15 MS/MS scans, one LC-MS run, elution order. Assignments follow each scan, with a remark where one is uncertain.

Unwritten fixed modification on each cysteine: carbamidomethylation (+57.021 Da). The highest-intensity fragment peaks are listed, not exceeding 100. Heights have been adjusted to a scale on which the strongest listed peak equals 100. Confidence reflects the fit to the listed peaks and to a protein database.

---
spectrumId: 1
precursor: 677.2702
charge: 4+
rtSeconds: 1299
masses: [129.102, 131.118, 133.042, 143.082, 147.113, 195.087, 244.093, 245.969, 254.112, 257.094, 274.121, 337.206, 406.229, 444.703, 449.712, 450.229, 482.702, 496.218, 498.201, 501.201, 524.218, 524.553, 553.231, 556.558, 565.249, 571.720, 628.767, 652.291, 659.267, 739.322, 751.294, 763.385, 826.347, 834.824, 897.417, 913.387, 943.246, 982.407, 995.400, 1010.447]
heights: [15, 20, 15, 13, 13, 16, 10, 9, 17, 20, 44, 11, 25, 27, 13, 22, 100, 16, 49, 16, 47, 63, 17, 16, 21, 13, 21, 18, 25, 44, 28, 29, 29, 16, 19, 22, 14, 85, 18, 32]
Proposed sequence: HGPSSSHM[Oxidation]HNTGADS[Phospho]PSCSNGVASTK
Confidence: 85%
Other possibilities: none found
Intensity explained: 21% | Backbone bonds with an ion: 7 of 25 | Protein's organism: Homo sapiens
Peak labels: 1010.447 (y10) | 763.385 (y8) | 751.294 (b15-H3PO4^2) | 659.267 (b13^2) | 406.229 (y4) | 553.231 (b6) | 195.087 (b2) | 133.042 (C(cam) immonium) | 129.102 (y1-H2O) | 147.113 (y1)

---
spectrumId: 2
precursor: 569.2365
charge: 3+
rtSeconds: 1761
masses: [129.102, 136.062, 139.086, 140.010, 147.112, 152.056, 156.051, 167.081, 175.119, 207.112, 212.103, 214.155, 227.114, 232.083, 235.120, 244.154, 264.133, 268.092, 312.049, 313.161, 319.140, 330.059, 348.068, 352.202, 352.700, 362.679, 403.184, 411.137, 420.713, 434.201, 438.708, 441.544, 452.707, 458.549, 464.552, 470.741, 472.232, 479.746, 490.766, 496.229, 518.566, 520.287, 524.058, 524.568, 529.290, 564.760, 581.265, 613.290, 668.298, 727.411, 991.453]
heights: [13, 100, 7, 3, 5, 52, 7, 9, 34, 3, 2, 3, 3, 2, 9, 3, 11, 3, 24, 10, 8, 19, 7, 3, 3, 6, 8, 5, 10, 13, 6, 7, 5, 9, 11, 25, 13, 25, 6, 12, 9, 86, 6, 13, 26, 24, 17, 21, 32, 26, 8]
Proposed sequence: ESS[Phospho]PPHSVHSFSGDR
Confidence: 75%
Other possibilities: ES[Phospho]SPPHSVHSFSGDR (confidence 20%)
The doubt is over which residue is modified.
Peak labels (top candidate): 175.119 (y1) | 668.298 (y6) | 564.760 (y10^2) | 613.290 (y11^2) | 581.265 (y5) | 434.201 (y4) | 496.229 (y9^2) | 403.184 (y7^2) | 991.453 (y9) | 441.544 (y12^3)

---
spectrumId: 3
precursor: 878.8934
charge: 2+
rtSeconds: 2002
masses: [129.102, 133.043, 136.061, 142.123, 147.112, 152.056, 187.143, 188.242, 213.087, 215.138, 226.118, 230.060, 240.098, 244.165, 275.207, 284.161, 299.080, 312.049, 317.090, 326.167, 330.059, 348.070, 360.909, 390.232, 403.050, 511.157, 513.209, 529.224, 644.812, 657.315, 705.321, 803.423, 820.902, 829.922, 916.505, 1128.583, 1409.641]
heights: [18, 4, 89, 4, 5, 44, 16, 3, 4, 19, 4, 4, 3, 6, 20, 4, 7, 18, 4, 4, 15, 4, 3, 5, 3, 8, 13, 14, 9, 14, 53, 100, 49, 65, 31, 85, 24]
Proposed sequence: LTS[Phospho]SCPDLPSQTDKK
Confidence: 75%
Other possibilities: LTSS[Phospho]CPDLPSQTDKK (confidence 20%)
The doubt is over which residue is modified.
Protein's organism: Homo sapiens
Peak labels (top candidate): 803.423 (y7) | 1128.583 (y10) | 916.505 (y8) | 275.207 (y2) | 215.138 (b2) | 129.102 (y1-H2O) | 187.143 (a2) | 529.224 (PSQTD internal) | 657.315 (PSQTDK internal) | 644.812 (y11^2) | 390.232 (y3) | 147.112 (y1) | 213.087 (PD internal) | 284.161 (b3-H3PO4) | 326.167 (PDL internal) | 133.043 (C(cam) immonium)

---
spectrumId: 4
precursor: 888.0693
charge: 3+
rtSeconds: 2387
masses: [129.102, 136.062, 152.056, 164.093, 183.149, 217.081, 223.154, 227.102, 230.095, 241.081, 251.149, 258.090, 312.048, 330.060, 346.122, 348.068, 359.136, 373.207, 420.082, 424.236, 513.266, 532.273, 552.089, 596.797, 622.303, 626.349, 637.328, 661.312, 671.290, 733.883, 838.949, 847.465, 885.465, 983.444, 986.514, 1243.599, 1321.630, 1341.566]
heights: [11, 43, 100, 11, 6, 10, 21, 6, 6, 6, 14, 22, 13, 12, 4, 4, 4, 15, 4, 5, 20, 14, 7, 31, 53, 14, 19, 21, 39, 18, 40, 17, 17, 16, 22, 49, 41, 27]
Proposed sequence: HIKEEPLSEEEPCTSTAIAS[Phospho]PEK
Confidence: 99%
Other possibilities: none found
Intensity explained: 66% | Backbone bonds with an ion: 8 of 22 | Protein's organism: Homo sapiens
Peak labels: 622.303 (y12-H3PO4^2) | 1243.599 (y12-H3PO4) | 1321.630 (b11) | 671.290 (y12^2) | 596.797 (b10^2) | 1341.566 (y12) | 986.514 (y10-H3PO4) | 258.090 (PC internal) | 223.154 (a2) | 661.312 (b11^2) | 513.266 (y5-H3PO4) | 637.328 (b5) | 885.465 (y9-H3PO4) | 847.465 (b7) | 983.444 (y9) | 373.207 (y3) | 626.349 (y6-H3PO4) | 251.149 (b2) | 532.273 (b9^2) | 129.102 (y1-H2O) | 217.081 (SE internal) | 230.095 (PC-CO internal) | 227.102 (EP internal) | 424.236 (b7^2) | 346.122 (SEE internal) | 359.136 (PCT internal)

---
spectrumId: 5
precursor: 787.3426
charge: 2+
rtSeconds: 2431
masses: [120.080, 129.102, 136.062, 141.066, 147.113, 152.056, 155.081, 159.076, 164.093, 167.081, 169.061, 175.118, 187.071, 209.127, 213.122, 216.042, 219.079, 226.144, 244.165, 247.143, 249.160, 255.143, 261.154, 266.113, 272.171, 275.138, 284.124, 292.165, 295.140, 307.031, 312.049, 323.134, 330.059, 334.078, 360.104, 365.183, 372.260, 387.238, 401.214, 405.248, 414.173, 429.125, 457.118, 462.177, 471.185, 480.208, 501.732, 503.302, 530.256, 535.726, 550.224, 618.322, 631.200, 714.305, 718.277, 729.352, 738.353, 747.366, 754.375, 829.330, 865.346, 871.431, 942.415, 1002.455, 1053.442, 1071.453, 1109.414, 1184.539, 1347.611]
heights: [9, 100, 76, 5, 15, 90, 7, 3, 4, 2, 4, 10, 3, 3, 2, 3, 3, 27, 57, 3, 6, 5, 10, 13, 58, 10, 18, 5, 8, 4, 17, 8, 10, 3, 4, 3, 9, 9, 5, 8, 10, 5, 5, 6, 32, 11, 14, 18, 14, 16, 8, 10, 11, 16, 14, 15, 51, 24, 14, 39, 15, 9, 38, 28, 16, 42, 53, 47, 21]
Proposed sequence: KYIEIDS[Phospho]DEEPR
Confidence: 99%
Other possibilities: none found
Intensity explained: 30% | Backbone bonds with an ion: 6 of 11 | Protein's organism: Homo sapiens
Peak labels: 272.171 (y2) | 738.353 (precursor-H3PO4^2) | 1184.539 (y10-H3PO4) | 1071.453 (y9-H3PO4) | 829.330 (y7-H3PO4) | 942.415 (y8-H3PO4) | 1347.611 (y11-H3PO4) | 714.305 (y6-H3PO4) | 530.256 (y4) | 275.138 (b2-NH3) | 175.118 (y1) | 387.238 (b3-H2O) | 405.248 (b3) | 401.214 (y3) | 255.143 (y2-NH3) | 292.165 (b2)

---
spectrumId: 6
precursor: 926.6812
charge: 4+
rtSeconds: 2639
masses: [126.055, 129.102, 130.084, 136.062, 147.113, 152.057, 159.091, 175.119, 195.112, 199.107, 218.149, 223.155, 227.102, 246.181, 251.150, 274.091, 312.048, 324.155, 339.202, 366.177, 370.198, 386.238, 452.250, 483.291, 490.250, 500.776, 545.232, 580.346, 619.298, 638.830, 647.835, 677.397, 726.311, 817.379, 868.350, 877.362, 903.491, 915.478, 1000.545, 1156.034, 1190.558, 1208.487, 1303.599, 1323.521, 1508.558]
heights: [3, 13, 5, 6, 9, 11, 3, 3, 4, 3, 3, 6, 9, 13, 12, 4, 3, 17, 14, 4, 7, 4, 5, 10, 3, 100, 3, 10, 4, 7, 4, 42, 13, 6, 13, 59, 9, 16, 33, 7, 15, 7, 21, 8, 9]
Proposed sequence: HLHSPGGLSLHSAPSSDSDSGGGGLS[Phospho]PEPPEPPPPAAK
Confidence: 60%
Other possibilities: HLHS[Phospho]PGGLSLHSAPSSDSDSGGGGLSPEPPEPPPPAAK (confidence 10%)
The doubt is over which residue is modified.
Peak labels (top candidate): 500.776 (y10^2) | 677.397 (y7) | 1000.545 (y10) | 1303.599 (b28-H3PO4^2) | 324.155 (PEP internal) | 1190.558 (b26-H3PO4^2) | 339.202 (y7^2) | 129.102 (y1-H2O) | 251.150 (b2) | 483.291 (y5) | 580.346 (y6) | 147.113 (y1) | 227.102 (PE internal) | 903.491 (y9) | 1156.034 (b25^2) | 638.830 (b13-H2O^2) | 370.198 (b3-H2O) | 223.155 (a2) | 130.084 (y1-NH3) | 452.250 (y9^2) | 647.835 (b13^2) | 195.112 (PP internal) | 386.238 (y4) | 199.107 (PE-CO internal) | 218.149 (y2)

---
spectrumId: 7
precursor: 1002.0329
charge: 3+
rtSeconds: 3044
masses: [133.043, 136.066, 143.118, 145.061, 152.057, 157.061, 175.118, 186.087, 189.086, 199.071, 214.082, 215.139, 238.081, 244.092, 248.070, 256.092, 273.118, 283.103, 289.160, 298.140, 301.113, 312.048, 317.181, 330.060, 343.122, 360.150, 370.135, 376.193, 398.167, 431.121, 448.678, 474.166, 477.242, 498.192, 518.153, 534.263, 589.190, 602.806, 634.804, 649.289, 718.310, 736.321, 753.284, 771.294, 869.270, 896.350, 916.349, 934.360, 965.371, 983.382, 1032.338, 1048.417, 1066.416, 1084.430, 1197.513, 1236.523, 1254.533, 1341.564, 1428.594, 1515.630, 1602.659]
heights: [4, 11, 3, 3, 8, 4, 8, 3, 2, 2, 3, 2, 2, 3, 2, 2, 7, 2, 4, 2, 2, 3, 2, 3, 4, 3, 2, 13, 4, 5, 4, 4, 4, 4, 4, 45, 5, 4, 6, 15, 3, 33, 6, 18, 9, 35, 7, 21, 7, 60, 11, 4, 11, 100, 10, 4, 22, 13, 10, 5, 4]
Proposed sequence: ASDS[Phospho]MDS[Phospho]LYSGQSSSSGITSCSDGTSNR
Confidence: 40%
Other possibilities: AS[Phospho]DSMDS[Phospho]LYSGQSSSSGITSCSDGTSNR (confidence 30%); ASDS[Phospho]MDSLY[Phospho]SGQSSSSGITSCSDGTSNR (confidence 10%); AS[Phospho]DSMDSLY[Phospho]SGQSSSSGITSCSDGTSNR (confidence 5%)
The doubt is over which residue is modified.
Protein's organism: Homo sapiens
Peak labels (top candidate): 1084.430 (y10) | 983.382 (y9) | 534.263 (y5) | 896.350 (y8) | 736.321 (y7) | 1254.533 (y12) | 649.289 (y6) | 1341.564 (y13) | 376.193 (y3) | 1066.416 (y10-H2O) | 1032.338 (b9-H3PO4) | 1197.513 (y11) | 1428.594 (y14) | 869.270 (b8-H3PO4) | 175.118 (y1) | 273.118 (SGQ internal) | 965.371 (y9-H2O) | 589.190 (b6-H3PO4) | 1515.630 (y15) | 474.166 (b5-H3PO4) | 343.122 (b4-H3PO4) | 477.242 (y4) | 1602.659 (y16) | 448.678 (y8^2) | 289.160 (y2) | 1236.523 (y12-H2O) | 133.043 (C(cam) immonium) | 145.061 (SG internal) | 186.087 (GQ internal) | 718.310 (y7-H2O) | 360.150 (y7-NH3^2) | 248.070 (SC internal) | 256.092 (b3-H2O) | 215.139 (IT internal) | 189.086 (TS internal)

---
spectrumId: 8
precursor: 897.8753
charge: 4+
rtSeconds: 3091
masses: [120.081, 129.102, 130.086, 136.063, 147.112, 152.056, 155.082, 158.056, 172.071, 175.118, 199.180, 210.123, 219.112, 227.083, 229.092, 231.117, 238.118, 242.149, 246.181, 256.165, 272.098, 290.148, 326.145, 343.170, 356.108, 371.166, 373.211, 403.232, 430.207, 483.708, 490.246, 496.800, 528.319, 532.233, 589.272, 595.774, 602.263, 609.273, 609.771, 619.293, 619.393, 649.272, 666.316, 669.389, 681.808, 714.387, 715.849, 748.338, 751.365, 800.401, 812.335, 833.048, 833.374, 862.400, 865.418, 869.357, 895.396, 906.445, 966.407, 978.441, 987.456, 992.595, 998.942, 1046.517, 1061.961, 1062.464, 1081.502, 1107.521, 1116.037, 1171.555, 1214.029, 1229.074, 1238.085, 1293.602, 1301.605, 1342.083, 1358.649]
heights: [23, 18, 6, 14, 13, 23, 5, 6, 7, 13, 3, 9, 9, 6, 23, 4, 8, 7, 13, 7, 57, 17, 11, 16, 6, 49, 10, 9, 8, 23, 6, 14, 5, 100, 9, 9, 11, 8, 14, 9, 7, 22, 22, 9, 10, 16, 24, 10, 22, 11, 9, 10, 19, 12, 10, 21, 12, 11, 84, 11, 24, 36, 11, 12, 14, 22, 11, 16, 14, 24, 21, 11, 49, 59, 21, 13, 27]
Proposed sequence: KTGQIWPNDGEGAFHGDADGSFGT[Phospho]PPGYGCAADR
Confidence: 65%
Other possibilities: KTGQIWPNDGEGAFHGDADGS[Phospho]FGTPPGYGCAADR (confidence 25%)
The doubt is over which residue is modified.
Protein's organism: Homo sapiens
Peak labels (top candidate): 532.233 (y10^2) | 966.407 (y9) | 120.081 (F immonium) | 483.708 (y9^2) | 751.365 (b14^2) | 649.272 (y6) | 1062.464 (b21-NH3^2) | 869.357 (y8) | 290.148 (y2) | 714.387 (b6) | 343.170 (y3-H2O) | 1061.961 (b21-H2O^2) | 175.118 (y1) | 602.263 (y12-H3PO4^2) | 998.942 (b19^2) | 812.335 (y7) | 528.319 (b5)

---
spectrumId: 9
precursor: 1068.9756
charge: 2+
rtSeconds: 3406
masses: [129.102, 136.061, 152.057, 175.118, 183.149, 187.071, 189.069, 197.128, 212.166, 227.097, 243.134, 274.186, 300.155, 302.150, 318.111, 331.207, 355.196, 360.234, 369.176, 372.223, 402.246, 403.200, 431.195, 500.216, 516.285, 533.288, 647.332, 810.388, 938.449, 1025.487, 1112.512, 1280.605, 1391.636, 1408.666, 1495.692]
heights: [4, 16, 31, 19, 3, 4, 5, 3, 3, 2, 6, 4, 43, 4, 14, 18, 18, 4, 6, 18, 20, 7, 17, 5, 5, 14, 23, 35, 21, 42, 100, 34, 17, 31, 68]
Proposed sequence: LEGMLSQS[Phospho]VSSQYNMAGVR
Confidence: 98%
Other possibilities: none found
Intensity explained: 79% | Backbone bonds with an ion: 13 of 18 | Protein's organism: Homo sapiens
Peak labels: 1112.512 (y10) | 1495.692 (y14-H3PO4) | 300.155 (b3) | 1025.487 (y9) | 810.388 (y7) | 1280.605 (y12-H3PO4) | 1408.666 (y13-H3PO4) | 647.332 (y6) | 938.449 (y8) | 402.246 (y4) | 175.118 (y1) | 331.207 (y3) | 431.195 (b4) | 318.111 (EGM internal) | 533.288 (y5) | 403.200 (a4) | 243.134 (b2) | 189.069 (GM internal) | 274.186 (y2) | 187.071 (EG internal)

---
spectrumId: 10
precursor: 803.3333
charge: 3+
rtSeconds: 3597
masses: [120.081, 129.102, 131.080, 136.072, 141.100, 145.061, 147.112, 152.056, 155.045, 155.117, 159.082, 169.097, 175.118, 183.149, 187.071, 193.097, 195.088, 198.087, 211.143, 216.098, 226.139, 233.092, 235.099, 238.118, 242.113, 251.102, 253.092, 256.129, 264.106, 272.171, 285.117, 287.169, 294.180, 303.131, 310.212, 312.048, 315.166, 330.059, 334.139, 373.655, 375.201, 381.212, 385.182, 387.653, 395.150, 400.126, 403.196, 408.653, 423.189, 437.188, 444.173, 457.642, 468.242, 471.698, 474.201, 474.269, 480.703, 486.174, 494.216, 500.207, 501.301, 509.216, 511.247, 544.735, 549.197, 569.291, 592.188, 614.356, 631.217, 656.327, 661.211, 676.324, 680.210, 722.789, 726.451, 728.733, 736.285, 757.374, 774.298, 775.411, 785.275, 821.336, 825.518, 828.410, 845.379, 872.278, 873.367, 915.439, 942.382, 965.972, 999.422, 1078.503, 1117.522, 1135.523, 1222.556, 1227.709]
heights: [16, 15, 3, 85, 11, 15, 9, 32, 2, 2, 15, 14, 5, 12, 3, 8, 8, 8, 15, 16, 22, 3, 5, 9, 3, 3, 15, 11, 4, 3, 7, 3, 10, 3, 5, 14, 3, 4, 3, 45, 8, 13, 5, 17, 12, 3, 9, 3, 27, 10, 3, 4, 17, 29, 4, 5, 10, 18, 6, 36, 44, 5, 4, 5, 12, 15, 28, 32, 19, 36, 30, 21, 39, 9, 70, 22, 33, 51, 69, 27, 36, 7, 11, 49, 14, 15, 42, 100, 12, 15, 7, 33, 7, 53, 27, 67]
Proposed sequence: HGS[Phospho]MVS[Phospho]LVSGASGYSATSTSSFK
Confidence: 99%
Other possibilities: none found
Intensity explained: 46% | Backbone bonds with an ion: 16 of 22 | Protein's organism: Homo sapiens
Peak labels: 915.439 (y9) | 774.298 (b7-H3PO4) | 1135.523 (y11) | 757.374 (y7) | 828.410 (y8) | 873.367 (b8-H3PO4) | 656.327 (y6) | 1078.503 (y10) | 661.211 (b6-H3PO4) | 592.188 (b5) | 423.189 (YSAT internal) | 1222.556 (y12) | 486.174 (b8^2) | 387.653 (b7-H3PO4^2) | 468.242 (y4) | 120.081 (F immonium) | 216.098 (SGA internal) | 129.102 (y1-H2O) | 872.278 (b7) | 145.061 (SG internal) | 569.291 (y5) | 381.212 (y3) | 395.150 (b4-H3PO4) | 549.197 (b10-H2O^2) | 294.180 (y2) | 480.703 (b9-H3PO4^2) | 437.188 (b8-H3PO4^2) | 147.112 (y1) | 198.087 (SGA-H2O internal) | 195.088 (b2) | 1117.522 (y11-H2O) | 494.216 (b5-H3PO4) | 544.735 (b11-H3PO4^2) | 509.216 (b10-H3PO4^2) | 264.106 (b3-H3PO4) | 315.166 (VSGA internal) | 233.092 (YS-H2O internal) | 303.131 (SGAS internal) | 251.102 (YS internal)

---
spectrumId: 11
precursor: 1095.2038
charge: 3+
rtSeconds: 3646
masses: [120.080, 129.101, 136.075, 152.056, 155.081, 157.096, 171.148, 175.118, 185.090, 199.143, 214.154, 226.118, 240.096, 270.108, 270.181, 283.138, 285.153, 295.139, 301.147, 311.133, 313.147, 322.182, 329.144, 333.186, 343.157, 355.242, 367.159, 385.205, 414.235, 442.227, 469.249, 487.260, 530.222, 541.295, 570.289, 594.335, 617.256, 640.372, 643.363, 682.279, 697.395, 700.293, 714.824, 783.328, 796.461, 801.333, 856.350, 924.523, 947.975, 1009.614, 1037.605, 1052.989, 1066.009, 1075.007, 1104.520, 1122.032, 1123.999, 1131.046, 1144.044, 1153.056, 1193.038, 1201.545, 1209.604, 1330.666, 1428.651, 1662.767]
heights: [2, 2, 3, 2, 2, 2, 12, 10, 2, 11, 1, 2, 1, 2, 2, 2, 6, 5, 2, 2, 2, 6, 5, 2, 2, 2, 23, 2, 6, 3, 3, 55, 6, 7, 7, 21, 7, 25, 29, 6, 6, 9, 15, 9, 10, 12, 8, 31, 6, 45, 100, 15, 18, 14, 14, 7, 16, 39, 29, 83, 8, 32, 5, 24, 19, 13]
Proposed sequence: RVVLGDGVQLPPGDYSTTPGGTLFSTT[Phospho]PGGTR
Confidence: 75%
Other possibilities: RVVLGDGVQLPPGDYSTTPGGTLFS[Phospho]TTPGGTR (confidence 10%)
The doubt is over which residue is modified.
Protein's organism: Homo sapiens
Peak labels (top candidate): 1037.605 (b10) | 487.260 (y5) | 1009.614 (a10) | 924.523 (b9) | 640.372 (b6) | 1330.666 (y14-H3PO4) | 367.159 (PPGD internal) | 1428.651 (y14) | 1123.999 (y22^2) | 714.824 (y14^2) | 1075.007 (y22-H3PO4^2) | 175.118 (y1) | 796.461 (b8) | 856.350 (y8) | 570.289 (y6-H3PO4) | 617.256 (PPGDYS internal) | 697.395 (b7) | 530.222 (PPGDY internal) | 285.153 (GVQ internal) | 329.144 (GDGV internal) | 469.249 (y5-H2O) | 136.075 (Y immonium) | 313.147 (TPGG internal) | 385.205 (VLGD internal) | 343.157 (LGDG internal) | 270.108 (PGD internal) | 355.242 (b3) | 270.181 (VLG internal) | 120.080 (b2-NH3^2) | 333.186 (y3)

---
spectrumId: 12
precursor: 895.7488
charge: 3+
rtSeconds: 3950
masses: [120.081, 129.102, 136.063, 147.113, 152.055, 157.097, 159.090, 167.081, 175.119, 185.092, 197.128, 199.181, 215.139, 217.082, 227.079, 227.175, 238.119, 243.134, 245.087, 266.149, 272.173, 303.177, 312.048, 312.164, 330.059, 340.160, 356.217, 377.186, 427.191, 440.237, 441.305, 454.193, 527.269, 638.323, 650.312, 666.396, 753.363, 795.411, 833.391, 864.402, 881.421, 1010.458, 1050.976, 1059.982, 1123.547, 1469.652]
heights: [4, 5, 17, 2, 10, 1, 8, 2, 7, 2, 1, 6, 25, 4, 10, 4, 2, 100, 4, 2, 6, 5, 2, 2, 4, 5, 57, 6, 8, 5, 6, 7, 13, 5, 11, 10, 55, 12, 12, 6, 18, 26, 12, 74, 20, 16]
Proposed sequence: LELLPSAES[Phospho]PVCWLEQPESHQR
Confidence: 75%
Other possibilities: LELLPS[Phospho]AESPVCWLEQPESHQR (confidence 20%)
The doubt is over which residue is modified.
Protein's organism: Homo sapiens
Peak labels (top candidate): 243.134 (b2) | 1059.982 (y18-H3PO4^2) | 356.217 (b3) | 753.363 (y6) | 1010.458 (y8) | 215.139 (a2) | 1123.547 (y9) | 881.421 (y7) | 1469.652 (y11) | 527.269 (y4) | 833.391 (y13^2) | 159.090 (W immonium) | 175.119 (y1) | 199.181 (LL-CO internal) | 864.402 (y7-NH3) | 377.186 (y6^2) | 303.177 (y2) | 440.237 (y3) | 217.082 (ES internal) | 227.175 (LL internal) | 185.092 (PS internal) | 167.081 (PS-H2O internal) | 197.128 (PV internal) | 157.097 (PS-CO internal)

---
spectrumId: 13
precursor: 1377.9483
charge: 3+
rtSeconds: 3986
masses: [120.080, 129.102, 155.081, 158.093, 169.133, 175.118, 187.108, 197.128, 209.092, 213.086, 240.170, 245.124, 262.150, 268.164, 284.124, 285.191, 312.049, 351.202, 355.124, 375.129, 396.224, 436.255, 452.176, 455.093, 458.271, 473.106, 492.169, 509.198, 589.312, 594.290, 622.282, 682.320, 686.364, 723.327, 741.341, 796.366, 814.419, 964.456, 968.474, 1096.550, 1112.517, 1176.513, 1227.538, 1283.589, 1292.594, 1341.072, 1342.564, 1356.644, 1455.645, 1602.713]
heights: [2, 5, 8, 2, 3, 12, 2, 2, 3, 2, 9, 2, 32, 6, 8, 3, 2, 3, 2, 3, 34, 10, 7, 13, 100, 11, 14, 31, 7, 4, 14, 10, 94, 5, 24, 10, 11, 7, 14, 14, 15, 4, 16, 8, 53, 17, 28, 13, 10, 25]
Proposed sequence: [Gln->pyro-Glu]-QNEPGLQTEDVQKPPLQMDNSVFLDDDS[Phospho]NQPMPVSR
Confidence: 90%
Other possibilities: none found
Intensity explained: 76% | Backbone bonds with an ion: 10 of 35 | Protein's organism: Homo sapiens
Peak labels: 458.271 (y4) | 686.364 (y6) | 1292.594 (y23-H3PO4^2) | 396.224 (PGLQ internal) | 262.150 (y2) | 509.198 (b5) | 1342.564 (y12-H3PO4) | 1227.538 (y11-H3PO4) | 1112.517 (y10-H3PO4) | 492.169 (b5-NH3) | 622.282 (b6) | 1356.644 (y24-H3PO4^2) | 175.118 (y1) | 814.419 (y7) | 1455.645 (y13-H3PO4) | 682.320 (PPLQMD internal) | 436.255 (PPLQ internal) | 284.124 (EPG internal) | 155.081 (PG internal) | 452.176 (b4) | 589.312 (y5) | 268.164 (PGL internal) | 594.290 (a6) | 1176.513 (b11-H2O) | 169.133 (PV-CO internal) | 355.124 (b3) | 197.128 (PV internal) | 245.124 (y2-NH3) | 158.093 (y1-NH3) | 187.108 (SV internal) | 120.080 (F immonium)

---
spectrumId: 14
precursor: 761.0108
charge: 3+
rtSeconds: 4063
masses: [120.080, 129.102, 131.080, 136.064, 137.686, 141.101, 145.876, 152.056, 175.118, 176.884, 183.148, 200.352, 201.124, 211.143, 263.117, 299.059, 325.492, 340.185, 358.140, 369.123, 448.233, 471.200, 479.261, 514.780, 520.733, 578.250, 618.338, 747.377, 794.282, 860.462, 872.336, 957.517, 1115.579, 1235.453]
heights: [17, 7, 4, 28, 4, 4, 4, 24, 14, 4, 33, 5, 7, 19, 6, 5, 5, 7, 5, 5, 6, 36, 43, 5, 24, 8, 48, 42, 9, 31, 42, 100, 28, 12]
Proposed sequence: [Gln->pyro-Glu]-QGMSMRES[Phospho]PVSAPLEGLICR
Confidence: 60%
Other possibilities: [Gln->pyro-Glu]-QGMS[Phospho]MRESPVSAPLEGLICR (confidence 30%)
The doubt is over which residue is modified.
Protein's organism: Homo sapiens
Peak labels (top candidate): 957.517 (y8) | 618.338 (y5) | 479.261 (y8^2) | 872.336 (b8-H3PO4) | 747.377 (y6) | 183.148 (PL-CO internal) | 860.462 (y7) | 1115.579 (y10) | 211.143 (PL internal) | 175.118 (y1) | 1235.453 (b11-H2O) | 578.250 (b11-H3PO4^2) | 340.185 (PLE internal) | 448.233 (y3) | 369.123 (b4-H2O) | 514.780 (y9^2)

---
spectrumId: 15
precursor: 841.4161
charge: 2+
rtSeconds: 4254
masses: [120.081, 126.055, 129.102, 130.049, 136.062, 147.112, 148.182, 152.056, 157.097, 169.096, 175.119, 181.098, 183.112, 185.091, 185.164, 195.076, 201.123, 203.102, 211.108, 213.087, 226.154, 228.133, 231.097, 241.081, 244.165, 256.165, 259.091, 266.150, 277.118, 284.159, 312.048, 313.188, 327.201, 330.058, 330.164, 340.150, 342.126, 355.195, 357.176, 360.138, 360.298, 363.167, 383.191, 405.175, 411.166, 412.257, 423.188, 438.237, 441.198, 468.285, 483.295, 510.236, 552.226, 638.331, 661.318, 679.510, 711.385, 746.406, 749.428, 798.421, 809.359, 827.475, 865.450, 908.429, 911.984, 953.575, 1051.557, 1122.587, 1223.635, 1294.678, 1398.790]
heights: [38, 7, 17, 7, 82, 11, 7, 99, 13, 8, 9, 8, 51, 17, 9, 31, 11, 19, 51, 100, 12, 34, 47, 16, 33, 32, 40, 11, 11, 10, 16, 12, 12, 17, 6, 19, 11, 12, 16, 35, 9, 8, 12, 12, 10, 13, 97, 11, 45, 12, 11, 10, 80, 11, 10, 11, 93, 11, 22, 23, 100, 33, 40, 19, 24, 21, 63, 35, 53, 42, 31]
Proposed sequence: VGVFEEIVPMGIS[Phospho]PK
Confidence: 99%
Other possibilities: none found
Intensity explained: 21% | Backbone bonds with an ion: 8 of 14 | Protein's organism: Homo sapiens
Peak labels: 809.359 (y7) | 711.385 (y7-H3PO4) | 120.081 (F immonium) | 244.165 (y2) | 256.165 (b3) | 908.429 (y8) | 129.102 (a2) | 157.097 (b2) | 226.154 (y2-H2O) | 313.188 (y3-H3PO4) | 147.112 (y1) | 483.295 (y5-H3PO4) | 661.318 (b6) | 411.166 (y3)

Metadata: The sample under study is from Homo sapiens. Sample conditions: material: cancer cell line. Enzymatic digestion was performed using trypsin. Instrument: Q Exactive Plus.